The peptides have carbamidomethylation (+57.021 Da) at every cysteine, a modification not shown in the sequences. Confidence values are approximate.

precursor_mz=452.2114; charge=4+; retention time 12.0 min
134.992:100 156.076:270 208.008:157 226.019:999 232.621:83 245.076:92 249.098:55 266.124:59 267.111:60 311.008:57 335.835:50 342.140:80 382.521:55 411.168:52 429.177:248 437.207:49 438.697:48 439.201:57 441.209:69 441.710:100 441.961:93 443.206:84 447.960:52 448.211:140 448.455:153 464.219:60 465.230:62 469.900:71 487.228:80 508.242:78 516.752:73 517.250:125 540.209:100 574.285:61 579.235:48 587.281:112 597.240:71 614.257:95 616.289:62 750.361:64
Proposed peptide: (pyro)-QSRHGSRHPRSHHED, probability 60%
Precursor neutral mass: 1804.816 Da
Interpreted peaks: y7++ at 439.201, b8++ at 465.230, y2-H2O at 245.076, b5-H2O++ at 266.124, parent-NH3++++ at 447.960

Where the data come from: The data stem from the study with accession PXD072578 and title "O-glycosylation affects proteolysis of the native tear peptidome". This sample is of Homo sapiens origin. Tear proteins reduced (DTT) and alkylated (IAA), passed through 10 kDa filter; filtrate peptides desalted on Strata-X SPE; nanoLC on Ultimate3000 with Orbitrap Eclipse, HCD-product-dependent ETD/EThcD; Byonic search. Sample conditions: material: tear fluid; extract: endogenous peptides (10 kDa filtrate). Take into account that no protease digestion was applied to these peptides. Fragment spectra were generated by HCD and measured on Orbitrap Eclipse.